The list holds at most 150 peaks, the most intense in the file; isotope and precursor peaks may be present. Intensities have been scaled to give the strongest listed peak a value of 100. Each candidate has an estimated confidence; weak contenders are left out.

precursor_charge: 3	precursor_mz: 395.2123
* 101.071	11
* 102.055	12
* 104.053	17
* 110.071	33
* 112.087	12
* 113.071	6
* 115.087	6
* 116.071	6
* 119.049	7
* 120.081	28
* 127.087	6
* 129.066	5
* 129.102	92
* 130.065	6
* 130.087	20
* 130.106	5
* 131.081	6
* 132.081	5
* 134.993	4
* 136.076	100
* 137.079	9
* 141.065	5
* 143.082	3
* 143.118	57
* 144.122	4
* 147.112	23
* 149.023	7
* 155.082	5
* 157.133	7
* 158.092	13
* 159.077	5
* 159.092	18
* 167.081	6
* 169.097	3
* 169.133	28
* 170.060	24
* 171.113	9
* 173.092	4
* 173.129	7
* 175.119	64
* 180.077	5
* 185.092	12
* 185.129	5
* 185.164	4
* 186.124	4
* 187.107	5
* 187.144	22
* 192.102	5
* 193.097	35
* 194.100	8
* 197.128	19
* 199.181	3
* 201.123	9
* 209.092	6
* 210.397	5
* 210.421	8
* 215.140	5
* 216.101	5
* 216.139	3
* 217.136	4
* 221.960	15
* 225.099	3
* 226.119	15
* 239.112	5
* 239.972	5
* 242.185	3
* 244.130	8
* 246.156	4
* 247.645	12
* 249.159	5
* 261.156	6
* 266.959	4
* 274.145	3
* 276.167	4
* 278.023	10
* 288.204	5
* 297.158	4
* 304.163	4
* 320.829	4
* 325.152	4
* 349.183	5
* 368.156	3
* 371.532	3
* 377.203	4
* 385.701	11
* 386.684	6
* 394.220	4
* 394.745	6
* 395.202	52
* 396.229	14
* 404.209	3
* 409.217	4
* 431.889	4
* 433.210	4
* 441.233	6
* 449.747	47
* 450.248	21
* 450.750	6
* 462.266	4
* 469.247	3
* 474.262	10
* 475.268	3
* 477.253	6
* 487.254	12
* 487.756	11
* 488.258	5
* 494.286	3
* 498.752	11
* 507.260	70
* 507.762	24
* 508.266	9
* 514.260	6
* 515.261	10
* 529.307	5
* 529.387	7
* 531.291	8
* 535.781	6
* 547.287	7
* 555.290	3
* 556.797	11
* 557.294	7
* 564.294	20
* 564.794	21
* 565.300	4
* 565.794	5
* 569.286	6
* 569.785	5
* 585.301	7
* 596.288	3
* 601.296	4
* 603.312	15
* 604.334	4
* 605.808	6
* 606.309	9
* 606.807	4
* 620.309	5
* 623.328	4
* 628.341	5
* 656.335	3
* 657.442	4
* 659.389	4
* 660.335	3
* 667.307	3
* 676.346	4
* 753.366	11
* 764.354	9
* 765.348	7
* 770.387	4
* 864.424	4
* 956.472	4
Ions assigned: 175.119 y1; 494.286 y3; 247.645 y3²⁺; 623.328 y4; 770.387 y5; 385.701 y5²⁺; 449.747 y6²⁺; 507.260 y7²⁺; 556.797 y8²⁺; 371.532 y8³⁺; 171.113 b2; 158.092 y1-NH3; 477.253 y3-NH3; 753.366 y5-NH3; 441.233 y6-NH3²⁺; 498.752 y7-NH3²⁺; 143.118 a2; 102.055 E immonium; 112.087 R-NH3 immonium; 120.081 F immonium; 136.076 Y immonium; 137.079 Y immonium M+1; 144.122 a2 M+1; 450.248 y6²⁺ M+1; 450.750 y6²⁺ M+2; 507.762 y7²⁺ M+1; 508.266 y7²⁺ M+2; 557.294 y8²⁺ M+1
Best candidate: AVDKFEYRR
Assignment confidence: 99%
Mods: none; Molecular formula: C53H82N16O15; Monoisotopic mass: 1182.6146 Da; Error: +0.4 ppm; Cleavages seen: 7 of 8; Neutral mass: 1182.615 Da; Residues the ladder does not order: Y7-R8

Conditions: Proteins were digested with trypsin. The instrument in this experiment was Q Exactive HF.